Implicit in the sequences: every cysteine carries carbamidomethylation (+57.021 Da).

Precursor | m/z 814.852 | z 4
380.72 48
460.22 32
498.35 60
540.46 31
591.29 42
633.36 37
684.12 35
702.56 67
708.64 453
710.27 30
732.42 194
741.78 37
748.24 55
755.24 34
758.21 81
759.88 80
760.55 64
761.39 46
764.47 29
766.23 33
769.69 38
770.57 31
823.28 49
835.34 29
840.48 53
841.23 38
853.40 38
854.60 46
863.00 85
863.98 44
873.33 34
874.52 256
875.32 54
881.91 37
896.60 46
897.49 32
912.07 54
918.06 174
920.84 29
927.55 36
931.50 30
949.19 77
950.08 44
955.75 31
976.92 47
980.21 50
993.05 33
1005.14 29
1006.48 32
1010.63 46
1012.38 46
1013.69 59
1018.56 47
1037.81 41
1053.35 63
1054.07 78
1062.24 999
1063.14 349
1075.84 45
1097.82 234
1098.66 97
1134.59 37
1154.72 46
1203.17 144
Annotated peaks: b14-H2O++ or b14-NH3++ (758.21), y13++ (863.00), y17++ (1062.24), y18++ (1097.82)
Best candidate: FGSWMT[+27.9949]DPLAPEGDNRVWYMDGYHNNR
Est. probability: 0.55
Alternative assignments: FGS[+27.9949]WMTDPLAPEGDNRVWYMDGYHNNR (0.10); [+27.9949]-FGSWMTDPLAPEGDNRVWYMDGYHNNR (0.05); none of these (0.30)
Measured neutral mass: 3255.379 Da

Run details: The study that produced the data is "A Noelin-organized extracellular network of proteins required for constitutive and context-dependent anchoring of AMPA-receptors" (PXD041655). The study covers Mus musculus and Rattus norvegicus. The peptides come from proteins digested with trypsin. Peptides were fragmented with CID. Fragment masses are of low resolution, good to about 0.5 m/z.